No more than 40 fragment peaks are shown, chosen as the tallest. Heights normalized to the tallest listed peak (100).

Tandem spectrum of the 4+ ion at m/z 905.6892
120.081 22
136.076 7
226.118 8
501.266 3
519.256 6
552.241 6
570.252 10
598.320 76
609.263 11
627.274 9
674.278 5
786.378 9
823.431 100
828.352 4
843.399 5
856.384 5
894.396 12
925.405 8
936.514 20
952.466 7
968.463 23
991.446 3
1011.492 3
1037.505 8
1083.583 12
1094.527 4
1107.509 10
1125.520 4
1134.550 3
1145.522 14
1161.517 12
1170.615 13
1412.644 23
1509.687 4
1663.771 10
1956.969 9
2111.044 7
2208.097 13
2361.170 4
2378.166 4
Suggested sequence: TGDAGPAGPP[+15.9949]GPPGPP[+15.9949]GPPGPPSGGYDLSFLPQPPQEK, very low; or TGDAGPAGPP[+15.9949]GPP[+15.9949]GPPGPPGPPSGGYDLSFLPQPPQEK, very low
The fragments leave the site open.
Precursor neutral mass: 3618.728 Da
Matched peaks for the first candidate:
120.081 22 immonium F
136.076 7 immonium Y
226.118 8 int PQ
501.266 3 y4
519.256 6 int PP[+15.9949]GPPG
552.241 6 b7-H2O
570.252 10 b7
598.320 76 y5
609.263 11 b8-H2O
627.274 9 b8
674.278 5 ?
786.378 9 ?
823.431 100 y7
828.352 4 ?
843.399 5 ?
856.384 5 ?
894.396 12 b11
925.405 8 ?
936.514 20 y8
952.466 7 ?
968.463 23 ?
991.446 3 b12
1011.492 3 ?
1037.505 8 ?
1083.583 12 y9
1094.527 4 ?
1107.509 10 ?
1125.520 4 ?
1134.550 3 ?
1145.522 14 b14
1161.517 12 ?
1170.615 13 y10
1412.644 23 b17
1509.687 4 b18
1663.771 10 b20
1956.969 9 y18
2111.044 7 y20
2208.097 13 y21
2361.170 4 ?
2378.166 4 y23

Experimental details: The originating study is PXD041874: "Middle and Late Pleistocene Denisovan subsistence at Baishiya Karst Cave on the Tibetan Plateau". Sample conditions: material: bone; setting: modern reference specimen. The proteins underwent trypsin digestion. The measurements were made on Orbitrap Exploris 480.